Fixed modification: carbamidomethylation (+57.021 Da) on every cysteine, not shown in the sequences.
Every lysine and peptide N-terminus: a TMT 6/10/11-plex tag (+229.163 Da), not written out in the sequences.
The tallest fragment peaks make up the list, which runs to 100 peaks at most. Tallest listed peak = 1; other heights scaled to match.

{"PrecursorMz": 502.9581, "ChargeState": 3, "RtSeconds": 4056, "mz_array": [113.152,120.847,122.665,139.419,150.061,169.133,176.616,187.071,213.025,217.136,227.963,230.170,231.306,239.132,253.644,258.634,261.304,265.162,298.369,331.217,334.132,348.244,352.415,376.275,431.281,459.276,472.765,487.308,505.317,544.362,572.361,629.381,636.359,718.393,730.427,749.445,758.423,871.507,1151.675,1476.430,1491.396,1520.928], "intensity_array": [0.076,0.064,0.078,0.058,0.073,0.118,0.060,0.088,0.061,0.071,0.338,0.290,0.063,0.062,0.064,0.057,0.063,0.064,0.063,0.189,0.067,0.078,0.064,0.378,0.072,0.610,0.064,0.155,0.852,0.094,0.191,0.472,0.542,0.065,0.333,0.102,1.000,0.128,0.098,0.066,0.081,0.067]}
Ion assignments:
376.275 y1
505.317 y2
636.359 y3
749.445 y4
331.217 b1
459.276 b2
572.361 b3
629.381 b4
758.423 b5
871.507 b6
487.308 y2-H2O
431.281 a2
544.362 a3
730.427 a5
187.071 internal-GE
230.170 cleaved tag
Assignment: TQLGELMEK 99%
Mods: only the fixed ones
Calculated mass: 1505.8529 Da
Mass error: -0.3 ppm
Intensity explained: 73%
Bond coverage: 8 of 8
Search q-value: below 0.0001
Species: Drosophila melanogaster
Measured neutral mass: 1505.852 Da

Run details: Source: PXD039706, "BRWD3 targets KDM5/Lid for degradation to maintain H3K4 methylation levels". The specimen is from Drosophila melanogaster. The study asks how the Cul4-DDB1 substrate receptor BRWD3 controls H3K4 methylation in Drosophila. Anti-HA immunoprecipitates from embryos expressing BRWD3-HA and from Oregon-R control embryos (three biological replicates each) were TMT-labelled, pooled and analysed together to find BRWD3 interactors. Sample conditions: material: embryos; time: 18-24 h after egg laying; extract: anti-HA immunoprecipitation; mixed conditions: BRWD3-HA IP and Oregon-R control IP, 3 replicates each. Proteins were cut into peptides with trypsin. Acquired on Orbitrap Fusion with HCD.